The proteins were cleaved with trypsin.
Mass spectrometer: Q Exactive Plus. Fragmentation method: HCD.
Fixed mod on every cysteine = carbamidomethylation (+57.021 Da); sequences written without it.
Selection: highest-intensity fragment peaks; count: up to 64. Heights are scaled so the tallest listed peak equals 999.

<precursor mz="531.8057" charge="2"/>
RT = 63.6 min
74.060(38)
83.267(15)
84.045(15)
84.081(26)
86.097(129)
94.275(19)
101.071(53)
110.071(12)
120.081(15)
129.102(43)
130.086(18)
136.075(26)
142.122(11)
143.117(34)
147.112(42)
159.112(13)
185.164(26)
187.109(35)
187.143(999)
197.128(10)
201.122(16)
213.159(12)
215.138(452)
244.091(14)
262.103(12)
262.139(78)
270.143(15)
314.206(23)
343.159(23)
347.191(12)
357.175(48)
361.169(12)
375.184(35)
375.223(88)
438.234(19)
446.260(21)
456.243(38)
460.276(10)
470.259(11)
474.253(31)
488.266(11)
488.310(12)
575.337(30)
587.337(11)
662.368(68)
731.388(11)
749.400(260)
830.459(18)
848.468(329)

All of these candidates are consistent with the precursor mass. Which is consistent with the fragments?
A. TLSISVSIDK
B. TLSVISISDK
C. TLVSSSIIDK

Choice C (TLVSSSIIDK).

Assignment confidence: 0.99
Explained peaks:
- 74.060: a1
- 84.081: K-NH3 immonium
- 86.097: L/I immonium
- 129.102: y1-H2O
- 130.086: y1-NH3
- 147.112: y1
- 159.112: internal VS-CO
- 185.164: internal LV-CO
- 187.109: internal VS
- 187.143: a2
- 197.128: b2-H2O
- 201.122: internal SI
- 213.159: internal LV
- 215.138: b2
- 244.091: internal SSS-H2O
- 262.103: internal SSS
- 262.139: y2
- 314.206: b3
- 361.169: internal VSSS
- 375.184: internal SSSI
- 375.223: y3
- 460.276: a5
- 470.259: b5-H2O
- 488.266: b5
- 488.310: y4
- 575.337: y5
- 662.368: y6
- 731.388: y7-H2O
- 749.400: y7
- 830.459: y8-H2O
- 848.468: y8